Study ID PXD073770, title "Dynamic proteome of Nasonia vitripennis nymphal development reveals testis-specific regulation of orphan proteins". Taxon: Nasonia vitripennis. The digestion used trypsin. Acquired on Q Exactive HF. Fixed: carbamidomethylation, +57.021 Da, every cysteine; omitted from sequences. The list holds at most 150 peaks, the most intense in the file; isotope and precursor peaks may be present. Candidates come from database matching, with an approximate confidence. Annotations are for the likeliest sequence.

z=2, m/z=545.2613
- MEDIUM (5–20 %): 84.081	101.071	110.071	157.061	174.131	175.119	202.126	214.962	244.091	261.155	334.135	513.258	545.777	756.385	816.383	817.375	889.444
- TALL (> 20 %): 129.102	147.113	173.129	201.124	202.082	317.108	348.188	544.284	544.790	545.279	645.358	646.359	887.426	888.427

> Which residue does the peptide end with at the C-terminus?
Lysine, K.

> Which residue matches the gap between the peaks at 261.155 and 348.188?
The step is 87.033; serine (S) has residue mass 87.032 and matches it.

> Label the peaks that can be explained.
147.11 y1 +K
261.16 y2 +N
348.19 y3 +S
645.36 y6 +PTV
202.08 b2 +SN
317.11 b3 +D
129.10 y1-H2O
756.39 y7-NH3
173.13 internal TV-CO
201.12 internal TV
244.09 internal DQ
84.08 Imm-K-NH3
101.07 Imm-Q
174.13 internal TV-CO iso1
202.13 internal TV iso1
646.36 y6 iso1

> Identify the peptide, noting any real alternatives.
SNDQPTVSNK (99%)